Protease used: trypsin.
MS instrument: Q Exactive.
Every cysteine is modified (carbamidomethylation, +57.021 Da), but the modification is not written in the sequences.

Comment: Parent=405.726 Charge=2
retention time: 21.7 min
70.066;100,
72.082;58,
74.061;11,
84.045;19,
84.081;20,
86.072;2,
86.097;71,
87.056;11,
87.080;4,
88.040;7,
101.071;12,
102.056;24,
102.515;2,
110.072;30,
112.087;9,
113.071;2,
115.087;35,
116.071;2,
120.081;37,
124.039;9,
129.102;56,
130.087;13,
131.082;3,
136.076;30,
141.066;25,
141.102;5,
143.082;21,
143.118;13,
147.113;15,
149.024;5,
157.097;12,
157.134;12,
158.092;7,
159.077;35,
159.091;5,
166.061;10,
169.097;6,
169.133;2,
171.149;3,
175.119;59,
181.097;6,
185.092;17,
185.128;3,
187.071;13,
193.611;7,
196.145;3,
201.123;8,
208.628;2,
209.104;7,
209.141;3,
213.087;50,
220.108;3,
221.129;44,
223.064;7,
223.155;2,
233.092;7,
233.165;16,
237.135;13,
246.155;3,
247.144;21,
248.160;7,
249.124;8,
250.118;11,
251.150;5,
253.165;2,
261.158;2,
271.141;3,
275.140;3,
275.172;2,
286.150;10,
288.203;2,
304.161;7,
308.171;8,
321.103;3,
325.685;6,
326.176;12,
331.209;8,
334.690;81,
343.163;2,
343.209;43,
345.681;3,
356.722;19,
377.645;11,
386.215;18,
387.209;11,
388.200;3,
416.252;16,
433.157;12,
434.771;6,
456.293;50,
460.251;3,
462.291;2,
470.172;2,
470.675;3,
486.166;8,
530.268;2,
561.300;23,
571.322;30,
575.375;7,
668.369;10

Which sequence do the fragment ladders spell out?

Neutral mass 809.437 Da (precursor m/z 405.726, 2+).

Beginning at water plus a proton (19.018), read the y ions from the C-terminus:
y1 175.119: +156.101 = R
y2 246.155: +71.036 = A
y3 343.209: +97.054 = P
y4 456.293: +113.084 = L/I
y5 571.322: +115.029 = D
y6 668.369: +97.047 = P
Going from the last y ion to the whole peptide (MH+): 142.08 = a mass that would fit A + A

The steps fix (142.08 Da)PDLPAR, where a mass stands for residues that they leave open. L = Leu or Ile.

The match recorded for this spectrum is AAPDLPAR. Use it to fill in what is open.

- AA: calculated 142.074, observed 142.08
The whole peptide comes to 809.440 Da, against 809.437 measured.

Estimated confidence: firm, 99%
Assignments: 175.119 -> y1 +R, 246.155 -> y2 +A, 343.209 -> y3 +P, 456.293 -> y4 +L, 571.322 -> y5 +D, 668.369 -> y6 +P, 334.690 -> y6²⁺, 143.082 -> b2 +AA, 158.092 -> y1-NH3, 325.685 -> y6-H2O²⁺, 115.087 -> a2, 70.066 -> Imm-P, 86.097 -> Imm-L/I, 88.040 -> Imm-D, 112.087 -> Imm-R-NH3